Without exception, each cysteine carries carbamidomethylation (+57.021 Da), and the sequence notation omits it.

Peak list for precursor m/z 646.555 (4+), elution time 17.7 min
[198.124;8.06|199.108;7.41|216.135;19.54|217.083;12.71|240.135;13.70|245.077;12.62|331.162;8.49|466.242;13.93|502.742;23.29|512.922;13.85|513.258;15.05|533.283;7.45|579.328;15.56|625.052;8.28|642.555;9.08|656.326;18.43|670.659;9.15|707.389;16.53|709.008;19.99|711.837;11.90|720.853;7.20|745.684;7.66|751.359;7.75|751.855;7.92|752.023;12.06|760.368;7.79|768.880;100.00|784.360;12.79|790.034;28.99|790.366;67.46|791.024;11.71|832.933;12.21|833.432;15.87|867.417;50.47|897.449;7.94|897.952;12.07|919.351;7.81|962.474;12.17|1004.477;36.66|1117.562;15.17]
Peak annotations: b2-18 (198.124), b2-17 (199.108), b2 (216.135), SE internal (217.083), DE internal (245.077), b3 (331.162), y3 (466.242), y7^2+ (502.742), y12^3+ (512.922), y12^3+ M+1 (513.258), PQGHL internal (533.283), y4 (579.328), y10^2+ (656.326), y16^3+ (670.659), y5 (707.389), y11-17^2+ (711.837), y12-17^2+ (760.368), y12^2+ (768.880), y19^3+ (790.034), b14^2+ (790.366), y13^2+ (832.933), y13^2+ M+1 (833.432), y6 (867.417), y14^2+ (897.449), y14^2+ M+1 (897.952), y7 (1004.477), y8 (1117.562)
Matches:
  SKDENSEEKPQGHLHCQLYQR 99%
Mods: only the fixed ones
Backbone bonds with an ion: 13 of 20
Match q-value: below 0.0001
Protein match: Thymidylate synthase (FUG_LOCUS257824, A0A4E9DYF5)
Protein positions: 206-226
Organism: Gibberella zeae
Neutral mass: 2582.191 Da

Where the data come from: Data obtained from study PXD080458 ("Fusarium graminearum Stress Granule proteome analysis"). The biological material was derived from Fusarium graminearum. The study characterises heat shock-induced stress granule-like structures in the wheat pathogen Fusarium graminearum, using purification followed by RNA-seq and proteomics. Proteins in the stress granule-enriched fraction were compared with whole-cell lysate under heat shock to find putative stress granule components, such as the mRNA export factor FgYra1. Sample conditions: extract: stress granule-enriched fraction. Digestion enzyme: trypsin. Measured on Q Exactive.